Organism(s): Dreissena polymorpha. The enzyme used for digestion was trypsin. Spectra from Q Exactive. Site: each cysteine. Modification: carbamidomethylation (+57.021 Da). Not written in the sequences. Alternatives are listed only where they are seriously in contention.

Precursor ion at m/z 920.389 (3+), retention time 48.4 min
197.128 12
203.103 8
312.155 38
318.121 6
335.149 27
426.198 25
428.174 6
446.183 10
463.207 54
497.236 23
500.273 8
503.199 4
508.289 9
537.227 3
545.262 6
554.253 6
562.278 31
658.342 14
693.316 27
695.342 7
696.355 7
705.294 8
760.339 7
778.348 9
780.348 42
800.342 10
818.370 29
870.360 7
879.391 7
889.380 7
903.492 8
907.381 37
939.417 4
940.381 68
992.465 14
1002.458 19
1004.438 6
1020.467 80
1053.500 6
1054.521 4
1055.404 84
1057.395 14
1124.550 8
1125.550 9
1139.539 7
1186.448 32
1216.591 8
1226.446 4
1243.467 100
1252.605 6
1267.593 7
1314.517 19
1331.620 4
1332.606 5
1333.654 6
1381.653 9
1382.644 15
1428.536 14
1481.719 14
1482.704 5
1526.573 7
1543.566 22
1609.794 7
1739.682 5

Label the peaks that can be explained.
1243.467 y10; 1055.404 y8; 1020.467 b9; 940.381 y7; 463.207 y3; 780.348 y6; 312.155 internal PVD; 907.381 b8; 1186.448 y9; 562.278 y4; 335.149 y2; 693.316 y5; 426.198 internal PVDN; 497.236 internal PVDNA; 1543.566 y13; 1314.517 y11; 1002.458 b9-H2O; 992.465 a9; 1428.536 y12; 197.128 internal PV; 446.183 y3-NH3; 778.348 b7; 1216.591 b11; 500.273 internal KEEI; 203.103 b2; 879.391 a8; 760.339 b7-H2O; 870.360 y15²⁺; 889.380 b8-H2O; 554.253 internal PVDNAG; 318.121 y2-NH3; 1739.682 y15; 1331.620 b12; 1226.446 y10-NH3; 503.199 b5-H2O

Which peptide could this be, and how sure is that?
TTCGTKEEIPVDNAGMDCSMVQCR - firm, 99%

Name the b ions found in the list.
b2, b7, b8, b9, b11 and b12.

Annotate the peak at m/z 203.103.
The peak at m/z 203.103 belongs to b2, i.e. the first 2 residues (TT), charge 1+.